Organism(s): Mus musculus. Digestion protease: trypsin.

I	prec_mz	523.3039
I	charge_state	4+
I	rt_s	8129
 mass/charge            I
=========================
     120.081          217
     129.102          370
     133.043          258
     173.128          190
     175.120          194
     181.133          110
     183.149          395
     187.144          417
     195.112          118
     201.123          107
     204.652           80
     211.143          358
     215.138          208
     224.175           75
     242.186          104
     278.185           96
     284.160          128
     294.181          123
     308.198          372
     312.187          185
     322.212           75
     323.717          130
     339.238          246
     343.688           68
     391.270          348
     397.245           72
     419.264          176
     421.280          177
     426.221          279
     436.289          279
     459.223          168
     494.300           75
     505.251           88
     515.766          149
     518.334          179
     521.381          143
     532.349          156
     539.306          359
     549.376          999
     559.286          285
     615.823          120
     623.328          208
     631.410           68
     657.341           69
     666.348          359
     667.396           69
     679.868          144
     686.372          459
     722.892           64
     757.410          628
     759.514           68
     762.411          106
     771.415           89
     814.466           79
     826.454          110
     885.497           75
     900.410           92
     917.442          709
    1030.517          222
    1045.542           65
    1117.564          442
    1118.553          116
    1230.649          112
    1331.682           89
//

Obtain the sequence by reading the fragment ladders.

Precursor m/z 523.3039, charge 4+, neutral mass 2089.186 Da.

y ladder, read from the C-terminal end, beginning with water plus a proton (19.018):
y1 175.120: +156.102 = R
y3 426.221: +251.101 = maybe H + N; order not shown
y4 539.306: +113.085 = L/I
y5 686.372: +147.066 = F
y6 757.410: +71.038 = A
y7 917.442: +160.032 = C(+57.02)
y8 1030.517: +113.075 = L/I
y9 1117.564: +87.047 = S
y10 1230.649: +113.085 = L/I
y11 1331.682: +101.033 = T
Intact peptide (MH+) less the final y ion: 758.51 = a gap, not read here

The b ions, taken from the N-terminus, build up from a proton (1.007):
b2 242.186: +241.179 = maybe K + L/I; order not shown
b3 339.238: +97.052 = P
b4 436.289: +97.051 = P
b5 549.376: +113.087 = L/I
b7 759.514: +210.138 = maybe L/I + P; order not shown

Result: {241.179}PPL{210.138}TLSLC(+57.02)AFL{251.101}R, incomplete where a mass is shown. Leu and Ile weigh the same, so both are written L.

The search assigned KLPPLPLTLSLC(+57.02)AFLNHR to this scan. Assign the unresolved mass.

The gap of 241.179 is KL, calculated 241.179.
The gap of 210.138 is PL, calculated 210.137.
The gap of 251.101 is NH, calculated 251.102.
Total: 2089.187 Da calculated, 2089.186 Da from the precursor.

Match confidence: confident, 99%
Marked peaks: 549.376 (b5), 917.442 (y7), 757.410 (y6), 686.372 (y5), 1117.564 (y9), 187.144 (internal-LT-CO), 183.149 (internal-LP-CO), 308.198 (internal-LPP), 666.348 (y11++), 539.306 (y4), 211.143 (internal-LP), 559.286 (y9++), 426.221 (y3), 436.289 (b4), 133.043 (Imm-C(cam)), 339.238 (b3), 1030.517 (y8), 120.081 (Imm-F), 215.138 (internal-LT), 175.120 (y1), 173.128 (internal-LS-CO), 518.334 (internal-PPLPL), 421.280 (internal-LPPL), 419.264 (b4-NH3), 459.223 (y7++), 532.349 (b5-NH3), 515.766 (y8++), 521.381 (a5), 323.717 (b6++), 615.823 (y10++), 195.112 (internal-PP), 1230.649 (y10), 201.123 (internal-LS), 762.411 (y13-H2O++), 242.186 (b2), 900.410 (y7-NH3), 1331.682 (y11), 771.415 (y13++), 322.212 (b3-NH3), 224.175 (b2-H2O), 657.341 (y11-H2O++), 667.396 (b12++), 759.514 (b7), 343.688 (y5++), 722.892 (y12++)